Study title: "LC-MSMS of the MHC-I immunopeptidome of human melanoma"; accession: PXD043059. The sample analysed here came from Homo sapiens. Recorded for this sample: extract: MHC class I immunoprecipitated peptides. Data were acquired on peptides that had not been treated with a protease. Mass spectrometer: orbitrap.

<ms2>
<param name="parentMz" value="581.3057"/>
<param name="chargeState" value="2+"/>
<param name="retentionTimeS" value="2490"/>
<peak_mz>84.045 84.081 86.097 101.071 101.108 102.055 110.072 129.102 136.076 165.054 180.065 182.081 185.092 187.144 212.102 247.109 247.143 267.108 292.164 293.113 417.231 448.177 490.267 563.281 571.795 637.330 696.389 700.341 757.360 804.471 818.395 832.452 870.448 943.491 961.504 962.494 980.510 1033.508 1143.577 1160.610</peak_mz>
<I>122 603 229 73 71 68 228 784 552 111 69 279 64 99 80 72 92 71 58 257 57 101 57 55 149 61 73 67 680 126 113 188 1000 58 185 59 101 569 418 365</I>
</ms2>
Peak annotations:
182.081	y1
700.341	y5
757.360	y6
870.448	y7
1033.508	y8
292.164	b2
293.113	y2-17
101.108	a1
84.045	Q-17 immonium
84.081	K-17 immonium
86.097	L/I immonium
101.071	Q immonium
136.076	Y immonium
Possible identities:
* KYIGYARQY 0.99
Mods: none; Chemical formula: C55H80N14O14; Intensity explained: 54%; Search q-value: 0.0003; Species: Homo sapiens; Precursor neutral mass: 1160.597 Da